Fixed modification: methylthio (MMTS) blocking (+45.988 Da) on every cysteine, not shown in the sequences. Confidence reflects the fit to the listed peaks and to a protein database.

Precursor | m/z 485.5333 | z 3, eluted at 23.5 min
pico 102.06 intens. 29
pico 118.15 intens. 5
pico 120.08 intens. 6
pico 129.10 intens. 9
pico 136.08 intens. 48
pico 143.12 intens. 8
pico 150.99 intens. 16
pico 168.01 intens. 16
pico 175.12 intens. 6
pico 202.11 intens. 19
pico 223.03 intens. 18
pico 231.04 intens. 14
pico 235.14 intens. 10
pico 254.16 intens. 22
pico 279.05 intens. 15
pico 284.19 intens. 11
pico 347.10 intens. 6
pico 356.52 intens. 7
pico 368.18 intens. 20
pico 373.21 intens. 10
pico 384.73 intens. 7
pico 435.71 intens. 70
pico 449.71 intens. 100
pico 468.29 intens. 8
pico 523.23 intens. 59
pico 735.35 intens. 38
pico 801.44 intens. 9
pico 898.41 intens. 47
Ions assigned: 136.08 (imm(Y)), 168.01 (y1), 254.16 (b2), 279.05 (y2-H2O), 368.18 (b7²⁺), 373.21 (b3-H2O), 449.71 (b8²⁺), 523.23 (b9²⁺), 735.35 (b7), 898.41 (b8)
Candidates, best first:
#1 RPHETGGYM(ox)LEC, probability 0.85
Molecular formula: C59H91N17O20S3
Monoisotopic mass: 1453.5788 Da
Explained intensity: 59%
Source protein: Fibronectin (FN1, P02751)
Position in protein: 156-167
Protein's organism: Homo sapiens
Neutral mass: 1453.578 Da
Peptide ends: one end was not made by the enzyme

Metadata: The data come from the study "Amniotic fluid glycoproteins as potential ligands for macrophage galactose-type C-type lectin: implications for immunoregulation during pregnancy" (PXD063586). Origin (species): Homo sapiens. Experimental condition: material: amniotic fluid. Peptides were produced with trypsin as the protease. Data were collected on Orbitrap Exploris 480.